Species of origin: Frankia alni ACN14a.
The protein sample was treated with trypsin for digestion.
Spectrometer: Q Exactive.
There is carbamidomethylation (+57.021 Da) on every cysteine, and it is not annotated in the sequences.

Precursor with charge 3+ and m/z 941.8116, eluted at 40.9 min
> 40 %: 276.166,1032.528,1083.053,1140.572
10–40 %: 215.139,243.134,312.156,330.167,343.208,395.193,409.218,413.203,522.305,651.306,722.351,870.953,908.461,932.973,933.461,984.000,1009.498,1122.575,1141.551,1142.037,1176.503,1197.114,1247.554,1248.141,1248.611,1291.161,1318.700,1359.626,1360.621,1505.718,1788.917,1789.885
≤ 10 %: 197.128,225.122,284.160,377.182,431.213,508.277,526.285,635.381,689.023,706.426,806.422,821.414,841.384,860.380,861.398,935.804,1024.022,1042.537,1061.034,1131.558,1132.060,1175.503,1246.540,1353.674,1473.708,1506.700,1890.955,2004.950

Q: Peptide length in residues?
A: It contains 25 residues.

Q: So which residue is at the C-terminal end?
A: The residue is arginine (R).

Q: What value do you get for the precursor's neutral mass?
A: Mass (neutral) 2822.413 Da, computed as (m/z − 1.00728) × 3.

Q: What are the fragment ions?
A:
| m/z | ion |
|---|---|
| 276.17 | y2 |
| 651.31 | y5 |
| 722.35 | y6 |
| 821.41 | y7 |
| 908.46 | y8 |
| 1009.50 | y9 |
| 1122.58 | y10 |
| 1318.70 | y12 |
| 806.42 | y14++ |
| 870.95 | y15++ |
| 984.00 | y17++ |
| 1032.53 | y18++ |
| 1083.05 | y19++ |
| 1140.57 | y20++ |
| 1197.11 | y21++ |
| 1291.16 | y23++ |
| 243.13 | b2 |
| 330.17 | b3 |
| 431.21 | b4 |
| 1505.72 | b13 |
| 1024.02 | y18-NH3++ |
| 1131.56 | y20-H2O++ |
| 1132.06 | y20-NH3++ |
| 225.12 | b2-H2O |
| 312.16 | b3-H2O |
| 413.20 | b4-H2O |
| 526.29 | b5-H2O |
| 1042.54 | b19-H2O++ |
| 215.14 | a2 |
| 935.80 | parent-H2O+++ |
| 197.13 | internal PV |

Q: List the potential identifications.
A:
1. ELSTIDTPPEERHPVLTSVAPYDTR (very high)
Another precursor seems to contribute: VATHILAWEGTDEDPAR (2+), giving y3 343.21, b4 409.22, b5 522.31, b7 706.43, y10 1175.50, y11 1246.54